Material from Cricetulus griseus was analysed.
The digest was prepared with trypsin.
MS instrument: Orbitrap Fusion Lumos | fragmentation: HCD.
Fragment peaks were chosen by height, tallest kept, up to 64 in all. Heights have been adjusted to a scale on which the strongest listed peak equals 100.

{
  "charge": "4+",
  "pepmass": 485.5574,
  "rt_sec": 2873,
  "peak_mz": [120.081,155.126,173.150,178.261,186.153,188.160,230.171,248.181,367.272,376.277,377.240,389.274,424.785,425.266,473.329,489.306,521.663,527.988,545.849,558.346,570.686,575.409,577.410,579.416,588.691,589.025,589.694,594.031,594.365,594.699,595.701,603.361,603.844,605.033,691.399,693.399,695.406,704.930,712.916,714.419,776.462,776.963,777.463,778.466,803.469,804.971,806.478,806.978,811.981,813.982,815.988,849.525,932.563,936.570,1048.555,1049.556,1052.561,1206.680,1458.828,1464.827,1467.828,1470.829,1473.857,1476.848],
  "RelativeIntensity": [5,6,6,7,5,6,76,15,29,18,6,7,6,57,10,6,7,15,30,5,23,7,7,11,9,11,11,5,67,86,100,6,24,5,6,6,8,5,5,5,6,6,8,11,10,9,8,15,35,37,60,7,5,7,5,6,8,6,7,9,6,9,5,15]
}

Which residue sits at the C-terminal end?
Lysine [K].

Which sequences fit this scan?
1. (+229.16)-FK(+229.16)DLEDK(+229.16)K(+229.16) - 99%

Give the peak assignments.
376.277 y1; 367.272 y2++; 424.785 y3++; 489.306 y4++; 545.849 y5++; 603.361 y6++; 521.663 y7+++; 377.240 b1; 849.525 b3; 425.266 b3++; 1206.680 b6; 603.844 b6++; 120.081 imm. F; 230.171 whole tag

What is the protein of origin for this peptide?
Rho-associated protein kinase 1 (H671_2g6399, A0A061IHR2), residues 1778 to 1785 (shared; other genes: 2).